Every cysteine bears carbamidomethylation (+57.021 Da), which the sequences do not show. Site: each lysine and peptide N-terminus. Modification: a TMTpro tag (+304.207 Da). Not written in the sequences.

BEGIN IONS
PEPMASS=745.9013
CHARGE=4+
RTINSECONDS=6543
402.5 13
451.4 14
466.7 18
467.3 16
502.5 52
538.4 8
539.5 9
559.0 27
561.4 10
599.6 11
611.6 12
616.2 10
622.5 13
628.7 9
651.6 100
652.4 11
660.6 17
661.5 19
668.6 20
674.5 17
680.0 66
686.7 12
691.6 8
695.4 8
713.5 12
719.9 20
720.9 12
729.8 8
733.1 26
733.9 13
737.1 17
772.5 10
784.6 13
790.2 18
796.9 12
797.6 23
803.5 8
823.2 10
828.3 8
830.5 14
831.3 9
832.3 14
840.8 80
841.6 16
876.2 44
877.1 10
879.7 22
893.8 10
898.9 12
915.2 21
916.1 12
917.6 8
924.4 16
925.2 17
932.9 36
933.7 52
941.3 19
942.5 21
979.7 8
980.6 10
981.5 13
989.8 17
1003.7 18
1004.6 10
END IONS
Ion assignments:
mz,ion
933.7,y6
733.1,y11²⁺
840.8,y13²⁺ +SQ
876.2,y14²⁺ +A
932.9,y15²⁺ +N
989.8,y16²⁺ +L
561.4,b2 +QQ
674.5,b3 +L
803.5,b4 +E
1003.7,b6 +EA
502.5,b6²⁺
651.6,b9²⁺ +LNA
1004.6,b6 iso1
Possible peptides:
1. QQLEEALNASQEEEGSLAAAKR: high, 99%
Molecular formula: C113[13C]14H212N32[15N]4O45 | Theoretical neutral mass: 2979.5758 Da | Share of listed intensity explained: 39% | Organism: Homo sapiens | Observed mass: 2979.576 Da

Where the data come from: The sample is from Homo sapiens. Proteome integral solubility alteration (PISA) thermal stability assays were used to find proteins whose thermostability changes with calcium, across human cell lysate, yeast lysate and mouse mitochondria. In these runs, HEK293T lysates treated with EGTA, calcium, magnesium or calcium plus magnesium were heated over a 42-62 °C gradient, and the soluble fractions were TMTpro-multiplexed and fractionated. Recorded for this sample: strain: HEK293T; material: cell lysate, soluble fraction after heating; treatment: thermal gradient 42-62 °C (PISA); fraction: 2. Protein cleavage by trypsin. Tandem mass spectra were obtained on Orbitrap Eclipse by means of CID fragmentation. Fragment tolerance: 0.5 m/z.